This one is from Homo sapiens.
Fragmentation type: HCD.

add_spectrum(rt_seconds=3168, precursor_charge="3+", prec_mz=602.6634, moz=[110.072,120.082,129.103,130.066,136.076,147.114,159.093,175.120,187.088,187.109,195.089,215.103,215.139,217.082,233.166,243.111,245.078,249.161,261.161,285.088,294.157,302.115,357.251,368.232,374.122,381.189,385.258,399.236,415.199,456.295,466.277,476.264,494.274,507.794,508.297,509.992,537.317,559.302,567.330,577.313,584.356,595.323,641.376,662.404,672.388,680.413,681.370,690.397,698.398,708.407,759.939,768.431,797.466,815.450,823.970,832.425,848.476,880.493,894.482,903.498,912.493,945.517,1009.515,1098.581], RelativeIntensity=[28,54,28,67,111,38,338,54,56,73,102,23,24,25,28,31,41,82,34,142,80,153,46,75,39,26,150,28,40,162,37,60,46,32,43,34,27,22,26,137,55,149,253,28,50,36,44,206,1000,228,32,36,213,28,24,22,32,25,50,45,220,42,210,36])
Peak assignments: 175.120 is y1, 385.258 is y3, 456.295 is y4, 584.356 is y5, 641.376 is y6, 698.398 is y7, 797.466 is y8, 399.236 is y8^2+, 912.493 is y9, 1098.581 is y10, 195.089 is b2, 294.157 is b3, 381.189 is b4, 494.274 is b5, 595.323 is b6, 708.407 is b7, 894.482 is b8, 1009.515 is b9, 368.232 is y3-17, 567.330 is y5-17, 681.370 is y7-17, 476.264 is b5-18, 577.313 is b6-18, 690.397 is b7-18, 466.277 is a5, 680.413 is a7, 187.109 is internal-VS, 215.103 is internal-DV, 215.139 is internal-LT, 243.111 is internal-GGQ, 302.115 is internal-WD, 415.199 is internal-LWD, 110.072 is imm H, 159.093 is imm W
Leading candidate: GHVSLTLWDVGGQAPLR
Assignment confidence: 99%
Other possibilities: nothing close
Intensity explained: 77%
Cleavages seen: 14 of 16
Taxon: Homo sapiens